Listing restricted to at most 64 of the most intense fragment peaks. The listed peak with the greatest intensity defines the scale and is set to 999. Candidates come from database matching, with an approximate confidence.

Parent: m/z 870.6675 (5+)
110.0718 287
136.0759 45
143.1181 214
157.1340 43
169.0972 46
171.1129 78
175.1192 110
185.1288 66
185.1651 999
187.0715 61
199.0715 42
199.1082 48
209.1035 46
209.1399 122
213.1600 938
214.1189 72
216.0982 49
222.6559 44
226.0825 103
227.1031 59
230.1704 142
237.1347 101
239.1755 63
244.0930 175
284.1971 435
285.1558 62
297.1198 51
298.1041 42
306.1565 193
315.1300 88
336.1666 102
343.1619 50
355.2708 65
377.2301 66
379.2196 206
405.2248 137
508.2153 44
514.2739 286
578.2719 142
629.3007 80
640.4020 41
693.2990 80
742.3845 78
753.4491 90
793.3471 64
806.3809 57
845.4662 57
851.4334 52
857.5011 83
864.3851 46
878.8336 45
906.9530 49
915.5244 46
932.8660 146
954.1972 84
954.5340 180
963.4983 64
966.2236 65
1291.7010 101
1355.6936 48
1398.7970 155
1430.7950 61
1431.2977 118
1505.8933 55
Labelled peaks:
ion	m/z
y1 +R	175.1192
y5	578.2719
y6 +D	693.2990
y7 +L	806.3809
y12	1355.6936
y21 3+	878.8336
y23 2+ +PE	1430.7950
y23 3+	954.1972
b2 +VL	213.1600
b3 +A	284.1971
y5-CH4SO	514.2739
y6-CH4SO	629.3007
y7-CH4SO	742.3845
y12-CH4SO	1291.7010
y23-CH4SO 2+	1398.7970
a2	185.1651
internal AV-CO	143.1181
internal LA-CO	157.1340
internal PA	169.0972
internal AV	171.1129
internal LA	185.1288
internal GE	187.0715
internal PE-CO	199.1082
internal AH	209.1035
internal HV-CO	209.1399
internal VN	214.1189
internal NE-CO	216.0982
internal NE-H2O	226.0825
internal PE	227.1031
internal HV	237.1347
internal NE	244.0930
internal AVN	285.1558
internal NEA-H2O	297.1198
internal PAH	306.1565
internal NEA	315.1300
internal VNE	343.1619
internal PAHV	405.2248
Imm-H	110.0718
whole tag	230.1704
y23 3+ M+1	954.5340
y23 2+ M+1	1431.2977
Sequences that fit: {"VLAVNEAGESDPAHVPEPVLVK(+229.16)DRLEPPELILDANM(+15.99)AR": 0.90}
Molecular formula: C188[13C]4H315N50[15N]O61S
Error: +1.6 ppm
Cleavages seen: 9 of 37
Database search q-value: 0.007
Protein match: Titin (Ttn, A2ASS6)
Residues: 18978-19015
Taxon: Mus musculus
Neutral mass: 4348.301 Da
Order not fixed by the main ion series: V1-L2, V4-V15, P16-E17, P18-E26, P27-I31, A34-A37

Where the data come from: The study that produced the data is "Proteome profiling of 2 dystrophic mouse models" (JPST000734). Source species: Mus musculus. Sample details: strain: C57BL/6 background; material: tibialis anterior muscle; health: mixed: healthy and Duchenne muscular dystrophy models; time: 16 weeks of age; multiplexed genotypes: wild type, mdx, mdx52 (3 mice each); fraction: IEF fraction 35. Protease: trypsin. Fragment spectra were generated by HCD and measured on Q Exactive.